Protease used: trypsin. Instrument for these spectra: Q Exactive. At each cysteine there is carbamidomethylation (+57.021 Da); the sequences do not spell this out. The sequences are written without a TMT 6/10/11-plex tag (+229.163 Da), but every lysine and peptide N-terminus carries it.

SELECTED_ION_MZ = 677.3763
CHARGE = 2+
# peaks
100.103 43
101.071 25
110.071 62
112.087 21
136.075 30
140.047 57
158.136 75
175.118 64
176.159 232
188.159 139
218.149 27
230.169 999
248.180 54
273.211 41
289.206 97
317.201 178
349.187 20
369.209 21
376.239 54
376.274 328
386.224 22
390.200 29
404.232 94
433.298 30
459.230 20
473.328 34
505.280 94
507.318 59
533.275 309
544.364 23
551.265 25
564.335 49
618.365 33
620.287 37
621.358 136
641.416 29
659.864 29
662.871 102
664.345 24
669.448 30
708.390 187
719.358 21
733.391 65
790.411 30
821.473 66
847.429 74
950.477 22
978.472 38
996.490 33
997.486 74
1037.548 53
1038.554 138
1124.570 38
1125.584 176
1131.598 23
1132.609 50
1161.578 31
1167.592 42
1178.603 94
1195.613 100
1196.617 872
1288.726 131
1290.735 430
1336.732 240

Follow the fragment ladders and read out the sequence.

A neutral mass of 1352.738 Da follows from the precursor at m/z 677.3763 with charge 2+.

y series, C-terminal end first, starting from the mass of water plus a proton (19.018):
y1 376.274: +357.256 = K(+229.16)
y2 507.318: +131.044 = M
y3 564.335: +57.017 = G
y4 621.358: +57.023 = G
y5 708.390: +87.032 = S
y6 821.473: +113.083 = L/I
y8 1037.548: +216.075 = a gap consistent with D + T, or E + S
Spacing between the final y ion and MH+: 316.20 = S with the terminal +229.16

b series, N-terminal residue first, counted from a proton (1.007):
b1 317.201: +316.194 = S with the terminal +229.16
b2 404.232: +87.031 = S
b3 533.275: +129.043 = E
b5 733.391: +200.116 = a gap consistent with L/I + S, or T + V
b6 790.411: +57.020 = G
b7 847.429: +57.018 = G
b8 978.472: +131.043 = M
Beyond the last b ion, up to the whole peptide (MH+, less water): 357.26 = K(+229.16)

The peptide that matches is SSELSGGMK, with a calculated mass of 1352.738 Da. Caveat: nothing in these steps tells L from I.

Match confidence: almost certain
What each peak is: y1 (376.274), y2 (507.318), y3 (564.335), y4 (621.358), y5 (708.390), y6 (821.473), y8 (1037.548), b1 (317.201), b2 (404.232), b3 (533.275), b5 (733.391), b6 (790.411), b7 (847.429), b8 (978.472), b2-H2O (386.224), a1 (289.206), a2 (376.239), a3 (505.280), a8 (950.477), cleaved tag (230.169)